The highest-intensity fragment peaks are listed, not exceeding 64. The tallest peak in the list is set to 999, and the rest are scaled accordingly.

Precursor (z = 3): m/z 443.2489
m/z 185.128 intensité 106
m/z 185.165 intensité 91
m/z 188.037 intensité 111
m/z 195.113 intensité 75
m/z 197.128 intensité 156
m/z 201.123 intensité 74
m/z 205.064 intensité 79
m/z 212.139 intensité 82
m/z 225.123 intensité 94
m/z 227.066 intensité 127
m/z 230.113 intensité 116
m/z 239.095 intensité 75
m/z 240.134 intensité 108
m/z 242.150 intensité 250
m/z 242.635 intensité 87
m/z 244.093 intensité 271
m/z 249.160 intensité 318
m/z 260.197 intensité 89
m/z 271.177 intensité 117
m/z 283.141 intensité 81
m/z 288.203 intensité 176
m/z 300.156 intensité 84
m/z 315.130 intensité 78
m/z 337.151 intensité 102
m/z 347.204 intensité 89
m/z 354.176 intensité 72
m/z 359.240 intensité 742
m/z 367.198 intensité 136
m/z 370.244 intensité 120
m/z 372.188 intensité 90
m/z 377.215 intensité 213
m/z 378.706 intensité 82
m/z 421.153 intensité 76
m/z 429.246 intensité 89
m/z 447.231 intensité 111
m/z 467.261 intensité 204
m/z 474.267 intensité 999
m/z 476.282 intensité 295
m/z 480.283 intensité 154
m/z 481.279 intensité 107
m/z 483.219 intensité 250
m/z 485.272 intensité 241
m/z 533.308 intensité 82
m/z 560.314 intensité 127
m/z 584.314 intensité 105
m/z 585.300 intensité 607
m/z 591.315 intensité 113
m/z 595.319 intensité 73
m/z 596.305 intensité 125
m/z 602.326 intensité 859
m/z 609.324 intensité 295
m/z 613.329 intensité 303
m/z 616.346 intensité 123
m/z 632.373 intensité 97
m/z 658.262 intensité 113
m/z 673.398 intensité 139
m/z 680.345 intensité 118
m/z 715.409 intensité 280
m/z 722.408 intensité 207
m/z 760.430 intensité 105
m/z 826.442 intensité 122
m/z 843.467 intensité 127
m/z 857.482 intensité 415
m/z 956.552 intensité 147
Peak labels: 185.128 [internal-AI], 227.066 [b2-NH3], 242.150 [internal-LQ], 244.093 [b2], 271.177 [y2-NH3], 288.203 [y2], 300.156 [internal-DAI], 315.130 [internal-QDA], 354.176 [b3-H2O], 359.240 [y3], 370.244 [internal-QKL], 372.188 [b3], 467.261 [b4-H2O], 474.267 [y4], 485.272 [b4], 584.314 [y5-H2O], 585.300 [y5-NH3], 595.319 [b5-H2O], 596.305 [b5-NH3], 602.326 [y5], 613.329 [b5], 715.409 [y6], 826.442 [y7-NH3], 843.467 [y7], 956.552 [y8]
Interpretation: DQKLQIQDAIR
Assignment confidence: 0.99
Chemical formula: C56H98N18O19 | Theoretical neutral mass: 1326.7256 Da | Precursor mass error: -0.5 ppm | Explained intensity: 55% | Bonds covered: 8 of 10 | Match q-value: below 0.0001 | Taxon: Chlorobaculum tepidum | Precursor neutral mass: 1326.725 Da | Residues whose order the peaks leave open: D1-Q2, I10-R11
Another precursor seems to contribute: YLELGYK, charge 2, m/z 443.24; its peaks: 367.198 [y3], 480.283 [y4], 609.324 [y5], 722.408 [y6]

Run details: The sample originates from Chlorobaculum tepidum TLS. Digestion enzyme: trypsin. The spectra were recorded with HCD fragmentation.